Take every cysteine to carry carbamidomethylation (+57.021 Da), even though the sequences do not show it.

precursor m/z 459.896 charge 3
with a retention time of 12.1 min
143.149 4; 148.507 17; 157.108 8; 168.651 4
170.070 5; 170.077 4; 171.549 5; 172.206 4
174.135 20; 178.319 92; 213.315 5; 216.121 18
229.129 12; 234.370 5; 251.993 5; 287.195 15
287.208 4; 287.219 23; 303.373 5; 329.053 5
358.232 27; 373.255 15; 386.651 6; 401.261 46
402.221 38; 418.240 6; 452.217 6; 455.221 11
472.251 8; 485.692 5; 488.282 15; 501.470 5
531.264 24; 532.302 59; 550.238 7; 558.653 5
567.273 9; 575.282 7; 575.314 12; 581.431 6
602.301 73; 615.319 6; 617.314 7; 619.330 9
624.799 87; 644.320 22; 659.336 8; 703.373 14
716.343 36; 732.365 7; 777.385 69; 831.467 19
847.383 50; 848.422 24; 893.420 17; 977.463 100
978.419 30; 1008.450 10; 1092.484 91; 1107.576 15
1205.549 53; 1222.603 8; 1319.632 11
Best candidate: RLNMMNAEDRK
Confidence in the match: firm, 99%
Other contenders: none
Modifications: none
Formula: C54H96N20O18S2
Calculated monoisotopic mass: 1376.6653 Da
Explained intensity: 63%
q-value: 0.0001
Observed mass: 1376.666 Da
Residues whose order the peaks leave open: none
Matched peaks: c1 = 174.135; z2 = 287.195; c2 = 287.219; c3 = 401.261; z3 = 402.221; y3 = 418.240; z4 = 531.264; c4 = 532.302; z5 = 602.301; c10^2+ = 624.799; z6 = 716.343; y6 = 732.365; c6 = 777.385; z7 = 847.383; c7 = 848.422; c8 = 977.463; z8 = 978.419; c9 = 1092.484; z10 = 1205.549

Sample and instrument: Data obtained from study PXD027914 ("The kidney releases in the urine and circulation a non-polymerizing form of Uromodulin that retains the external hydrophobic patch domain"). The sample: organism: Homo sapiens; method: Orbitrap Fusion Lumos, trypsin digest, EThcD. Digestion enzyme: trypsin. Fragmented by EThcD.